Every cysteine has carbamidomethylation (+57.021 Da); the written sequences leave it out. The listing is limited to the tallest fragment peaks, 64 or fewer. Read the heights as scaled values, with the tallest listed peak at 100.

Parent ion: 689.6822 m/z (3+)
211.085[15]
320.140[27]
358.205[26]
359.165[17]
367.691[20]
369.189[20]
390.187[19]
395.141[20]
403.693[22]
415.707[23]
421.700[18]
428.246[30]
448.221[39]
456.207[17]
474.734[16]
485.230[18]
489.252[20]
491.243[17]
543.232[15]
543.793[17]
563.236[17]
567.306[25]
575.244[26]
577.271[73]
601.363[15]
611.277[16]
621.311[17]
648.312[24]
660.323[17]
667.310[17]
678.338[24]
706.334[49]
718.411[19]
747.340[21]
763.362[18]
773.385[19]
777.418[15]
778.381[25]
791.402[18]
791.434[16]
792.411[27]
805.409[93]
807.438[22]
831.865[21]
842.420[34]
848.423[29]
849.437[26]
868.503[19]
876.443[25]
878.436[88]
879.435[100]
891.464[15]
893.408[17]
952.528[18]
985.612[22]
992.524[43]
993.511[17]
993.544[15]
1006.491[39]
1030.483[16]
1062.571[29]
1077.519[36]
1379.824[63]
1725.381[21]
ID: ADKDLYVAEALSTLESWR - fairly confident
Mods: none | Molecular formula: C92H143N23O31 | Monoisotopic mass: 2066.0320 Da | Precursor error: -3.5 ppm | Intensity explained: 25% | From protein: Outer dense fiber protein 2 (Odf2, A3KGV1) | Location: 428-445 | Taxon: Mus musculus | Termini: one end was not made by the enzyme | Stretches of unproven order: A1-Y6, A10-L11, T13-L14, S16-R18
Ion assignments:
448.221,y3
577.271,y4
706.334,b6
773.385,y6-H2O
791.402,y6
805.409,b7
876.443,b8
878.436,y7
1062.571,y9

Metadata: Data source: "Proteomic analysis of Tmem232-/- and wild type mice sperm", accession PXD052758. organism=Mus musculus. Experimental condition: material: sperm from caudal epididymis; time: 8 weeks old; multiplexed genotypes: Tmem232 knockout and wild type. The sample was digested using trypsin. The experiment used timsTOF Pro as its mass spectrometer. These are deconvoluted peaks, so an ion of higher charge, the precursor included, can appear at its 1+ m/z.